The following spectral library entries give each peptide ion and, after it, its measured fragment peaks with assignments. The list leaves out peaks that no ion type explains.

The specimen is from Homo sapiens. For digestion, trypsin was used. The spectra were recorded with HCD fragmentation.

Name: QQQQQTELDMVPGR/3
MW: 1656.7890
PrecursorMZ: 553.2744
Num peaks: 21
175.12 17 y1
203.10 6 int TE-CO
231.10 9 int TE
240.10 24 b2-NH3
257.13 19 b2
312.17 25 y3-NH3
329.20 100 y3
368.16 8 b3-NH3
385.19 7 b3
428.27 44 y4
513.25 8 b4
559.31 60 y5
623.30 8 b5-H2O
624.28 7 b5-NH3
641.31 5 b5
674.34 73 y6
742.36 7 b6
787.42 41 y7
853.39 7 b7-H2O
871.40 19 b7
916.47 9 y8
Confidence: 99%

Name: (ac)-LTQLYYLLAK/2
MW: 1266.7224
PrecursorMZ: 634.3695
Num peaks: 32
128.11 27 a1
129.10 24 y1-H2O
130.09 17 y1-NH3
136.08 30 imm Y
147.11 30 y1
156.10 26 b1
200.14 10 y2-H2O
212.10 33 int TQ-H2O
218.15 51 y2
230.11 100 int TQ
239.14 40 b2-H2O
249.16 11 int LY-CO
257.15 22 b2
277.16 21 int LY
299.14 16 int YY-CO
327.14 28 int YY
331.23 45 y3
343.20 10 int TQL
367.20 74 b3-H2O
385.21 29 b3
390.24 15 int YLL
440.22 45 int LYY
444.32 31 y4
480.28 11 b4-H2O
498.29 30 b4
553.31 17 int LYYL
607.38 45 y5
643.35 9 b5-H2O
661.36 9 b5
770.45 80 y6
883.53 63 y7
994.56 13 y8-NH3
Confidence: 99%